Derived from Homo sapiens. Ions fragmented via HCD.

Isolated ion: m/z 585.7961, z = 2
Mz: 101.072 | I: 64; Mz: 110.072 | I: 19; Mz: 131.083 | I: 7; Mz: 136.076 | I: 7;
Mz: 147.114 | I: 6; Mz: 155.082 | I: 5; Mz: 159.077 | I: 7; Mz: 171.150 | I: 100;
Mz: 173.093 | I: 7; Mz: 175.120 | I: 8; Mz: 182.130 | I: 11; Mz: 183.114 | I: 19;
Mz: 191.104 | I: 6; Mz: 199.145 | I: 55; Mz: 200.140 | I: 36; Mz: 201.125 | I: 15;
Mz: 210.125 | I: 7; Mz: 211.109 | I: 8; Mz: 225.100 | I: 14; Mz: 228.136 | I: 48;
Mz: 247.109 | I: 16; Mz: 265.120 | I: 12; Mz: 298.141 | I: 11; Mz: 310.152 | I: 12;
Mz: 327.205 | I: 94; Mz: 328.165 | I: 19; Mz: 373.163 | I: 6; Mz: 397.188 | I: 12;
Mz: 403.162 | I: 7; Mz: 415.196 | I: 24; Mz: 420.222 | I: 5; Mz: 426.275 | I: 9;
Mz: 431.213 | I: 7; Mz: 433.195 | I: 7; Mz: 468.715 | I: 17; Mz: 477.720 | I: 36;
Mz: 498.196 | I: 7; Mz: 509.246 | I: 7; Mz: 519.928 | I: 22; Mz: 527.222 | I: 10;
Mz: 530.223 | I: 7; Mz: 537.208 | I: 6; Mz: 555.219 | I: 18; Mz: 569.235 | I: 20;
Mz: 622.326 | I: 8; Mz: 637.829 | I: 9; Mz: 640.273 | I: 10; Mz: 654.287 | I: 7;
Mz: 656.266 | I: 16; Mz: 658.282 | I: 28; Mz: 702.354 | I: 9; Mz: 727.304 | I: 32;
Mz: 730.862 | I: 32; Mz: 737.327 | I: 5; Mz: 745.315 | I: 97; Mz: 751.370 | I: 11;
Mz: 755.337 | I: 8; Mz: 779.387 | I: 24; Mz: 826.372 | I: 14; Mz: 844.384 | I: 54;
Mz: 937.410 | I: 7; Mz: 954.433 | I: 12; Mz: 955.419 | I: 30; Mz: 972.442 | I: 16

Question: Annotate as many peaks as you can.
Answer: 191.104 y2, 328.165 y3, 415.196 y4, 530.223 y5, 658.282 y7, 745.315 y8, 373.163 y8^2, 844.384 y9, 972.442 y10, 199.145 b2, 327.205 b3, 426.275 b4, 173.093 y2-H2O, 310.152 y3-H2O, 397.188 y4-H2O, 569.235 y6-H2O, 640.273 y7-H2O, 727.304 y8-H2O, 826.372 y9-H2O, 954.433 y10-H2O, 955.419 y10-NH3, 477.720 y10-H2O^2, 171.150 a2, 131.083 internal-SA-CO, 159.077 internal-SA, 200.140 internal-VQ-CO, 225.100 internal-SH, 228.136 internal-VQ, 101.072 imm. Q, 110.072 imm. H

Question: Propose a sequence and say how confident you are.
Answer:
#1 VVQVSAGDSHTA	very high

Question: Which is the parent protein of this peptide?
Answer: Regulator of chromosome condensation (RCC1, P18754), residues 121 to 132.

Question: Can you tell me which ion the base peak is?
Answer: m/z 171.150 is identified as a2, representing the first 2 residues (VV), charge 1+, minus CO.

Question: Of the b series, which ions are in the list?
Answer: b2, b3 and b4.

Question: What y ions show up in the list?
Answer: y2, y3, y4, y5, y7, y8, y9 and y10.